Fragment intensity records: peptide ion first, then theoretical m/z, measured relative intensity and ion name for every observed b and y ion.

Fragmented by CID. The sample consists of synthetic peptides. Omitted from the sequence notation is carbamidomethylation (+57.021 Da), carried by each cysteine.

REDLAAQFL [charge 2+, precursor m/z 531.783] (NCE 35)
279.170=54.0 <y2>
286.151=1.0 <b2>
328.672=2.0 <b6++>
392.701=5.0 <b7++>
401.178=10.0 <b3>
407.229=11.0 <y3>
466.235=100.0 <b8++>
478.266=37.0 <y4>
514.262=39.0 <b4>
549.303=4.0 <y5>
585.299=15.0 <b5>
656.336=19.0 <b6>
662.387=2.0 <y6>
784.395=91.0 <b7>
931.463=12.0 <b8>

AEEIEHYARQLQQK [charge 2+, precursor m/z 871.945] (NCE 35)
275.171=3.0 <y2>
330.130=6.0 <b3>
403.230=3.0 <y3>
443.214=2.0 <b4>
516.314=5.0 <y4>
517.791=2.0 <y8++>
550.262=3.0 <b9++>
572.256=4.0 <b5>
586.320=30.0 <y9++>
614.291=16.0 <b10++>
644.373=6.0 <y5>
650.841=15.0 <y10++>
670.833=17.0 <b11++>
707.383=33.0 <y11++>
709.315=23.0 <b6>
734.863=66.0 <b12++>
771.905=42.0 <y12++>
798.892=100.0 <b13++>
800.474=20.0 <y6>
836.426=9.0 <y13++>
943.416=15.0 <b8>
1034.574=37.0 <y8>
1099.517=16.0 <b9>
1171.633=32.0 <y9>
1227.575=11.0 <b10>
1300.676=12.0 <y10>
1340.659=35.0 <b11>
1468.718=28.0 <b12>
1596.776=2.0 <b13>

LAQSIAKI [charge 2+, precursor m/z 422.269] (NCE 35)
132.102=17.0 <y1>
185.128=45.0 <b2>
260.197=28.0 <y2>
313.187=28.0 <b3>
330.208=56.0 <y6++>
331.234=44.0 <y3>
356.721=58.0 <b7++>
365.727=8.0 <y7++>
400.219=18.0 <b4>
444.318=16.0 <y4>
513.303=24.0 <b5>
531.350=76.0 <y5>
584.340=37.0 <b6>
659.409=100.0 <y6>
712.435=63.0 <b7>
730.446=23.0 <y7>

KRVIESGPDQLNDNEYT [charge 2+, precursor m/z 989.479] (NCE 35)
285.203=1.0 <b2>
384.272=2.0 <b3>
491.769=1.0 <b9++>
497.356=12.0 <b4>
526.214=4.0 <y4>
612.341=2.0 <b11++>
626.398=32.0 <b5>
669.362=5.0 <b12++>
713.430=9.0 <b6>
726.876=21.0 <b13++>
755.284=4.0 <y6>
770.452=13.0 <b7>
783.897=13.0 <b14++>
848.418=59.0 <b15++>
867.505=3.0 <b8>
868.368=7.0 <y7>
925.432=4.0 <y16++>
929.950=100.0 <b16++>
982.532=22.0 <b9>
996.427=16.0 <y8>
1110.590=24.0 <b10>
1111.454=8.0 <y9>
1208.507=8.0 <y10>
1223.674=37.0 <b11>
1265.528=11.0 <y11>
1337.717=18.0 <b12>
1352.560=15.0 <y12>
1452.744=50.0 <b13>
1481.603=6.0 <y13>
1566.787=2.0 <b14>
1594.687=2.0 <y14>
1693.755=2.0 <y15>
1695.830=2.0 <b15>
1849.856=2.0 <y16>

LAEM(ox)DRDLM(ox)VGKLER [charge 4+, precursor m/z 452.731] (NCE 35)
185.128=5.0 <b2>
411.564=1.0 <y10+++>
424.184=2.0 <b7++>
481.279=3.0 <y8++>
498.918=5.0 <y12+++>
541.932=100.0 <y13+++>
554.244=1.0 <b9++>
565.612=89.0 <y14+++>

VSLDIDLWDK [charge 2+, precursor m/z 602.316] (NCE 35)
187.108=18.0 <b2>
262.140=7.0 <y2>
300.192=12.0 <b3>
395.211=3.0 <y6++>
415.219=15.0 <b4>
448.219=16.0 <y3>
509.266=48.0 <y8++>
528.303=25.0 <b5>
552.782=18.0 <y9++>
561.303=15.0 <y4>
643.330=13.0 <b6>
676.330=40.0 <y5>
756.414=10.0 <b7>
789.414=35.0 <y6>
904.441=48.0 <y7>
942.493=9.0 <b8>
1017.525=100.0 <y8>
1057.520=4.0 <b9>

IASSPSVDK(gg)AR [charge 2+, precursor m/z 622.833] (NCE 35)
185.128=5.0 <b2>
246.156=3.0 <y2>
272.160=4.0 <b3>
359.193=5.0 <b4>
395.214=1.0 <y6++>
443.741=91.0 <y7++>
487.257=25.0 <y8++>
488.294=13.0 <y3>
530.773=59.0 <y9++>
543.277=1.0 <b6>
566.291=25.0 <y10++>
603.321=23.0 <y4>
642.346=2.0 <b7>
702.389=6.0 <y5>
757.373=4.0 <b8>
789.421=12.0 <y6>
886.474=100.0 <y7>
973.506=12.0 <y8>
999.511=2.0 <b9>
1060.538=22.0 <y9>
1070.548=3.0 <b10>
1131.575=2.0 <y10>

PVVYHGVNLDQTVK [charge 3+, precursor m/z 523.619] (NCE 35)
197.128=7.0 <b2>
296.197=2.0 <b3>
298.663=8.0 <b5++>
327.174=14.0 <b6++>
376.708=7.0 <b7++>
409.224=2.0 <y7++>
433.730=6.0 <b8++>
458.759=2.0 <y8++>
459.260=3.0 <b4>
475.287=6.0 <y4>
487.269=2.0 <y9++>
490.272=4.0 <b9++>
547.785=6.0 <b10++>
555.799=16.0 <y10++>
590.314=10.0 <y5>
596.319=6.0 <b5>
611.814=2.0 <b11++>
637.330=9.0 <y11++>
653.341=11.0 <b6>
662.338=3.0 <b12++>
686.865=100.0 <y12++>
703.398=7.0 <y6>
736.399=26.0 <y13++>
752.409=2.0 <b7>
817.441=19.0 <y7>
866.452=2.0 <b8>
916.510=2.0 <y8>
973.531=8.0 <y9>

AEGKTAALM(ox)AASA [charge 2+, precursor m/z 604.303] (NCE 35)
177.087=5.0 <y2>
201.087=3.0 <b2>
248.124=3.0 <y3>
258.108=1.0 <b3>
315.166=2.0 <b7++>
319.161=4.0 <y4>
386.203=5.0 <b4>
445.226=8.0 <b9++>
466.197=32.0 <y5>
475.752=3.0 <y10++>
480.745=22.0 <b10++>
487.251=11.0 <b5>
504.263=11.0 <y11++>
516.263=65.0 <b11++>
558.288=26.0 <b6>
559.779=100.0 <b12++>
568.784=8.0 <y12++>
579.281=18.0 <y6>
629.325=22.0 <b7>
650.318=10.0 <y7>
721.355=3.0 <y8>
742.409=45.0 <b8>
822.403=5.0 <y9>
889.445=26.0 <b9>
950.498=2.0 <y10>
960.482=16.0 <b10>
1007.519=13.0 <y11>
1031.519=40.0 <b11>

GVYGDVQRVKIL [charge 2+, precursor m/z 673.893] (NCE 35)
245.186=3.0 <y2>
373.281=4.0 <y3>
377.182=2.0 <b4>
428.292=7.0 <y7++>
438.222=2.0 <b8++>
472.349=4.0 <y4>
485.806=8.0 <y8++>
487.756=6.0 <b9++>
492.209=3.0 <b5>
514.317=8.0 <y9++>
551.804=14.0 <b10++>
591.277=7.0 <b6>
595.848=21.0 <y10++>
608.346=100.0 <b11++>
628.450=7.0 <y5>
645.382=15.0 <y11++>
719.336=3.0 <b7>
756.509=6.0 <y6>
855.577=5.0 <y7>
875.437=5.0 <b8>
970.604=2.0 <y8>
974.505=27.0 <b9>
1027.626=4.0 <y9>
1102.600=12.0 <b10>
1190.689=1.0 <y10>
1215.684=1.0 <b11>

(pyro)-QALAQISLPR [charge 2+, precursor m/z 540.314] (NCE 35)
175.119=7.0 <y1>
272.172=100.0 <y2>
296.160=10.0 <b3>
357.219=2.0 <y6++>
367.198=21.0 <b4>
385.256=43.0 <y3>
392.737=5.0 <y7++>
449.279=11.0 <y8++>
472.288=64.0 <y4>
495.256=35.0 <b5>
585.372=46.0 <y5>
608.340=70.0 <b6>
695.372=34.0 <b7>
713.430=17.0 <y6>
784.468=2.0 <y7>
808.456=26.0 <b8>
905.509=3.0 <b9>

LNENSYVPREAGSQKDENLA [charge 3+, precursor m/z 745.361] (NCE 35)
228.134=4.0 <b2>
357.177=6.0 <b3>
446.225=2.0 <y4>
452.722=1.0 <y8++>
471.220=3.0 <b4>
516.751=1.0 <y10++>
558.252=4.0 <b5>
561.251=3.0 <y5>
581.273=2.0 <y11++>
601.794=3.0 <b10++>
637.312=7.0 <b11++>
659.323=4.0 <y12++>
665.823=4.0 <b12++>
689.346=11.0 <y6>
707.850=100.0 <y13++>
709.339=25.0 <b13++>
721.315=8.0 <b6>
757.384=22.0 <y14++>
773.368=4.0 <b14++>
817.405=1.0 <y7>
820.384=9.0 <b7>
837.416=2.0 <b15++>
838.916=38.0 <y15++>
882.432=27.0 <y16++>
894.929=4.0 <b16++>
904.437=2.0 <y8>
939.453=46.0 <y17++>
959.451=10.0 <b17++>
961.458=6.0 <y9>
1003.974=74.0 <y18++>
1016.472=28.0 <b18++>
1032.496=2.0 <y10>
1060.996=12.0 <y19++>
1073.537=5.0 <b9>

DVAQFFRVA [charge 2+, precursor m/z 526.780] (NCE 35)
189.123=12.0 <y2>
215.103=29.0 <b2>
286.140=17.0 <b3>
345.224=37.0 <y3>
384.214=7.0 <y6++>
414.198=22.0 <b4>
419.732=44.0 <y7++>
432.722=56.0 <b7++>
469.266=11.0 <y8++>
482.256=100.0 <b8++>
492.293=53.0 <y4>
561.267=30.0 <b5>
639.361=68.0 <y5>
708.335=21.0 <b6>
767.420=23.0 <y6>
838.457=37.0 <y7>
864.436=45.0 <b7>
963.505=3.0 <b8>

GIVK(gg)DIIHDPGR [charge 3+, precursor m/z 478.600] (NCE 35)
171.113=8.2 <b2>
270.181=4.1 <b3>
291.143=10.2 <y5++>
329.193=28.6 <y3>
347.685=3.1 <y6++>
370.719=2.0 <b6++>
404.227=15.3 <y7++>
444.220=5.1 <y4>
461.741=19.4 <y8++>
512.319=4.1 <b4>
553.304=13.3 <b9++>
581.279=5.1 <y5>
582.810=72.4 <y9++>
601.830=2.0 <b10++>
627.346=4.1 <b5>
632.344=100.0 <y10++>
688.886=2.0 <y11++>
740.430=2.0 <b6>
853.514=2.0 <b7>